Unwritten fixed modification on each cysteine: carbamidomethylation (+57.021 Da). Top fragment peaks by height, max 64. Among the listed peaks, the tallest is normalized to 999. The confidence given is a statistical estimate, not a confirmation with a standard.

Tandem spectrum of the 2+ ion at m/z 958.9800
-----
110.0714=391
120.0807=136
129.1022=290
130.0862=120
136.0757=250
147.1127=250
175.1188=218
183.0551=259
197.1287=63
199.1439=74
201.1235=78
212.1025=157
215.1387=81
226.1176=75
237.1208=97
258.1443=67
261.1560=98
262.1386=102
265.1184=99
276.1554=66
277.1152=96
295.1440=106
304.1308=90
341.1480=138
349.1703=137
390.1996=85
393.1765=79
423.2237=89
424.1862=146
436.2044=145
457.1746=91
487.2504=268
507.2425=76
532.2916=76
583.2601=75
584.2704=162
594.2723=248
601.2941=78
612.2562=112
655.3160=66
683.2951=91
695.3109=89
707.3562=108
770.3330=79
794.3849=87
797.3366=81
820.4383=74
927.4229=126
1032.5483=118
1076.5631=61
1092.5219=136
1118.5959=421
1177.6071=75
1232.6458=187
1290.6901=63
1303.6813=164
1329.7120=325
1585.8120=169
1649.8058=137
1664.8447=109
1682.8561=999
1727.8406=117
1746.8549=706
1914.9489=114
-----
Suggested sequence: VAPPM[Oxidation]DLTQQLLSASSDK - 85%
Modifications: oxidation on M5 | Elemental formula: C81H137N21O30S | Theoretical neutral mass: 1915.9561 Da | Error: -5.6 ppm | Share of listed intensity explained: 39% | Bond coverage: 13 of 17 | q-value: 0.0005 | Source protein: NADH dehydrogenase [ubiquinone] 1 alpha subcomplex subunit 7 (LOC118274545, A0A2H1V8C9) | Position in protein: 69-86 | Neutral mass: 1915.945 Da | Order not shown by the fragments: V1-A2, P4-D6
Annotation: y1 = 147.1127 | y2 = 262.1386 | y3 = 349.1703 | y4 = 436.2044 | y5 = 507.2425 | y6 = 594.2723 | y7 = 707.3562 | y8 = 820.4383 | y10 = 1076.5631 | y11 = 1177.6071 | y12 = 1290.6901 | y15 = 1649.8058 | y16 = 1746.8549 | y1-H2O = 129.1022 | y1-NH3 = 130.0862 | y15-CH4SO = 1585.8120 | y16-CH4SO = 1682.8561 | internal PPM[Oxidation]D = 457.1746

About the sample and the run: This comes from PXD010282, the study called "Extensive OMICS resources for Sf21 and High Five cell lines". Organisms in this study: Spodoptera frugiperda and Trichoplusia ni. Conditions of this sample: strain: Sf21; material: cells; extract: tryptic peptides, high pH reversed-phase prefractionated; method: MaxQuant Andromeda peak list, HCD FTMS. Peptides were produced with trypsin as the protease. Fragments with a clear isotope pattern were recalculated as singly charged ions.